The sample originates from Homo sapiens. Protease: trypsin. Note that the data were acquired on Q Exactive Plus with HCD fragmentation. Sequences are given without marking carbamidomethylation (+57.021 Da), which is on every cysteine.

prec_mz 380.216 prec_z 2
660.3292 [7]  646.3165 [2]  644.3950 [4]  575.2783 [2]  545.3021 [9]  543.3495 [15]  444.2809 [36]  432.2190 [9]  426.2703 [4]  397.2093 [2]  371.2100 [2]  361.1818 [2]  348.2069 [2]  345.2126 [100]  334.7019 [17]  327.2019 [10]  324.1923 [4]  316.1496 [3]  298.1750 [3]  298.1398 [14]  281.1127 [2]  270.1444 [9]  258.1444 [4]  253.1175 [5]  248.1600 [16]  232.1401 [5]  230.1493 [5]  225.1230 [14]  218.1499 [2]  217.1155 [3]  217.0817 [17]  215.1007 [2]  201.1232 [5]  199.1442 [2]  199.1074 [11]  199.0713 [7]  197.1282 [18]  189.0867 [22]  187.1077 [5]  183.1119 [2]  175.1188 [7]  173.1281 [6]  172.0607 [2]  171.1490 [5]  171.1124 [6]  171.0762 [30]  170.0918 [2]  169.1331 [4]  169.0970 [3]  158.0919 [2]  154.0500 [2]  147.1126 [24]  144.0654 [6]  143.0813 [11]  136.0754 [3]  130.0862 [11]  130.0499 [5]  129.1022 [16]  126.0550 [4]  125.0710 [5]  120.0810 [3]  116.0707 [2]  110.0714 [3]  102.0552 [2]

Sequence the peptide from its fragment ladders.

A neutral mass of 758.417 Da follows from the precursor at m/z 380.216 with charge 2+.

y series, reading in from the C-terminus, initial value water plus a proton (19.018):
y1 147.1126: +128.0948 = K
y2 248.1600: +101.0474 = T
y3 345.2126: +97.0526 = P
y4 444.2809: +99.0683 = V
y5 543.3495: +99.0686 = V
y6 644.3950: +101.0455 = T
The whole peptide (MH+) lies 115.03 above the last y ion, matching perhaps D

The b series goes from the N-terminus, and its starting value is a proton (1.007):
b2 217.0817: +216.0744 = perhaps D + T, or E + S (order unknown)
b3 316.1496: +99.0679 = V

Combined: (115.03 Da)TVVPTK. These steps give only the mass of each gap.

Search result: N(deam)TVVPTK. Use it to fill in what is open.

Gap 115.03 -> N(deam) (115.027)
Peptide mass: 758.417 Da (calculated).

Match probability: 0.99
What each peak is: 129.1022 [y1-H2O], 130.0862 [y1-NH3], 147.1126 [y1], 169.1331 [internal VP-CO], 171.1124 [internal PT-CO], 171.1490 [internal VV-CO], 173.1281 [internal TV-CO], 183.1119 [internal TV-H2O], 189.0867 [a2], 197.1282 [internal VP], 199.0713 [b2-H2O], 199.1074 [internal PT], 199.1442 [internal VV], 201.1232 [internal TV], 217.0817 [b2], 230.1493 [y2-H2O], 248.1600 [y2], 298.1398 [b3-H2O], 298.1750 [internal VPT], 316.1496 [b3], 327.2019 [y3-H2O], 345.2126 [y3], 371.2100 [p-H2O++], 397.2093 [b4-H2O], 426.2703 [y4-H2O], 444.2809 [y4], 543.3495 [y5], 644.3950 [y6]